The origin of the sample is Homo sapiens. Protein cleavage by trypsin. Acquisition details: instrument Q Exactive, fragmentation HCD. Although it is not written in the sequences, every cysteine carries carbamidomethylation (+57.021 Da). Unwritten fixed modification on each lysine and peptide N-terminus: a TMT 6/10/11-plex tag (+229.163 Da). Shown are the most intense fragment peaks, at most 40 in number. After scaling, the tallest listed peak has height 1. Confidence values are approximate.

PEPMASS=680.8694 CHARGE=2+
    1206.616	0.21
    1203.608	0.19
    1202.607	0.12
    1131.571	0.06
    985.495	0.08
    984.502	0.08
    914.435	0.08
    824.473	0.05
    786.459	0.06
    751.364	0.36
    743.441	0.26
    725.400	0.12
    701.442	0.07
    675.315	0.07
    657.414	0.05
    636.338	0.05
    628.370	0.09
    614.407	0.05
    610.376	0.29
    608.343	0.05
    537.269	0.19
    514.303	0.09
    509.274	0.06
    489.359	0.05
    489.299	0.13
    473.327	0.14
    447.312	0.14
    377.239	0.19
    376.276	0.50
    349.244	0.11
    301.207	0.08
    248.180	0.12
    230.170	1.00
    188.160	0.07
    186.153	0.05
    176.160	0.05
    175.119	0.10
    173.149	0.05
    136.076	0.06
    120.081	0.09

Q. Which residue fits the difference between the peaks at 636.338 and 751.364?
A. Difference 115.026, in line with aspartate (D) (residue mass 115.027).

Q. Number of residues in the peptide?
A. Number of residues: 7.

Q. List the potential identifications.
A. FCVDYAK [99%]

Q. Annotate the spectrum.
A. 230.170: whole tag | 376.276: y1 | 751.364: b4 | 610.376: y3 | 377.239: b1 | 537.269: b2 | 447.312: y2 | 725.400: y4 | 349.244: a1 | 120.081: immonium F | 984.502: y6 | 914.435: b5 | 509.274: a2 | 136.076: immonium Y | 608.343: a3 | 824.473: y5 | 636.338: b3